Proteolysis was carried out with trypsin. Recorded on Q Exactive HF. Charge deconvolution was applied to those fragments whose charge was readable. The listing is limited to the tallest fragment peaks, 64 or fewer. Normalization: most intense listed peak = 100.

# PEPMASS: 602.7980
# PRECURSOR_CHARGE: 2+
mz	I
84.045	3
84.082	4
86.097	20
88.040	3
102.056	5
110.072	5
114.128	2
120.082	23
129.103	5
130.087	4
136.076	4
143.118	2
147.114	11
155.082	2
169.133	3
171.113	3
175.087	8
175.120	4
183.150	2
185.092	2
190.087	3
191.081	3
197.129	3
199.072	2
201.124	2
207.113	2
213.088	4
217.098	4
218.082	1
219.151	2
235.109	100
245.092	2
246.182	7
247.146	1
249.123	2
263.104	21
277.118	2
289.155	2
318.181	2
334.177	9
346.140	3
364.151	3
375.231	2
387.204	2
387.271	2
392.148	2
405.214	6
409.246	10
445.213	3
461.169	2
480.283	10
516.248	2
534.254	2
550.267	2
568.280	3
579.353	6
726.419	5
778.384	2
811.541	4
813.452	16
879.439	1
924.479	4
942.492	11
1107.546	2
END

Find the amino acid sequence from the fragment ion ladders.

For precursor m/z 602.7980 and charge 2+: neutral mass 1203.581 Da.

We read the y series from the C-terminus, starting from water plus a proton (19.018):
y1 147.114: +128.096 = K
y2 246.182: +99.068 = V
y3 409.246: +163.064 = Y
y4 480.283: +71.037 = A
y5 579.353: +99.070 = V
y6 726.419: +147.066 = F
y7 813.452: +87.033 = S
y8 942.492: +129.040 = E
From the last y ion to the intact peptide (MH+): 262.10 = a gap that may be D + F, or M + M (this step gives no order)

b ions in order from the N-terminus, measured from a proton (1.007):
b2 263.104: +262.097 = a gap that may be D + F, or M + M (this step gives no order)
b3 392.148: +129.044 = E

From these steps alone: (262.097 Da)ESFVAYVK.

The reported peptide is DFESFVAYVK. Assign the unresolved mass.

Gap 262.097 -> DF (262.095)
The peptide's calculated mass is 1203.581 Da.

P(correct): 0.99
Labelled peaks:
147.114 → y1
246.182 → y2
409.246 → y3
480.283 → y4
579.353 → y5
726.419 → y6
813.452 → y7
942.492 → y8
263.104 → b2
392.148 → b3
129.103 → y1-H2O
130.087 → y1-NH3
924.479 → y8-H2O
245.092 → b2-H2O
461.169 → b4-H2O
88.040 → a1
235.109 → a2
364.151 → a3
143.118 → internal VA-CO
171.113 → internal VA
219.151 → internal FV-CO
247.146 → internal FV
249.123 → internal FE-CO
277.118 → internal FE
318.181 → internal FVA
334.177 → internal SFV
405.214 → internal SFVA
84.045 → imm. E-H2O
84.082 → imm. K-NH3
102.056 → imm. E
120.082 → imm. F
136.076 → imm. Y